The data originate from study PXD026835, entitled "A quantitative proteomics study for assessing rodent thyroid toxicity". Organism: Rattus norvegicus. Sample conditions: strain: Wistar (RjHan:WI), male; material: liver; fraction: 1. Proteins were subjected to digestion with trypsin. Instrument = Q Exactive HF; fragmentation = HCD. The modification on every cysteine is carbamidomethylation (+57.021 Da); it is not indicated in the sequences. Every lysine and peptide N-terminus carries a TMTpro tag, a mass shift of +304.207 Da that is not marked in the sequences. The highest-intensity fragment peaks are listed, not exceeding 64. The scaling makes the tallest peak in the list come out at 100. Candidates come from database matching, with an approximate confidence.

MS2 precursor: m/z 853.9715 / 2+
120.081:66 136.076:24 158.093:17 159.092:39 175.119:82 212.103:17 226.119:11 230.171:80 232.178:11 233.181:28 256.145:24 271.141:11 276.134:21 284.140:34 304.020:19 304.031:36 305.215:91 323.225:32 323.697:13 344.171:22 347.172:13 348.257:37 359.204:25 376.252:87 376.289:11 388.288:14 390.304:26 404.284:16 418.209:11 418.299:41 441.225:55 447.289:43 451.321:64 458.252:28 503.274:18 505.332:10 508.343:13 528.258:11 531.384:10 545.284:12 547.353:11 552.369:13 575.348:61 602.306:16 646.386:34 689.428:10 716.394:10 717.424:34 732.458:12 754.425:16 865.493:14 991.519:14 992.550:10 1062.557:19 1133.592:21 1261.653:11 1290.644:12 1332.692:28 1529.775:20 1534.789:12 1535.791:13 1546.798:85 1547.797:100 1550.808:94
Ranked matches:
  AAQAAFQLGSPWR	very strong
Formula: C72[13C]7H120N20[15N]2O20; Precursor error: +3.5 ppm; Explained intensity: 42%; Bonds covered: 10 of 12; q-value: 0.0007; Source protein: Aldehyde dehydrogenase, mitochondrial (Aldh2, P11884); Location: 84-96; Protein's organism: Rattus norvegicus; Measured neutral mass: 1705.928 Da; Order not fixed by the main ion series: F6-Q7, P11-W12
Peak labels:
y1 +R	175.12
y3 +PW	458.25
y4 +S	545.28
y5 +G	602.31
b1 +A	376.25
b2 +A	447.29
b3 +Q	575.35
b4 +A	646.39
b5 +A	717.42
b7 +FQ	992.55
y1-NH3	158.09
y2-NH3	344.17
y3-NH3	441.23
y4-NH3	528.26
a1	348.26
a3	547.35
a5	689.43
AQA internal	271.14
AFQ internal	347.17
QAAF internal	418.21
immonium F	120.08
immonium W	159.09
whole tag	305.22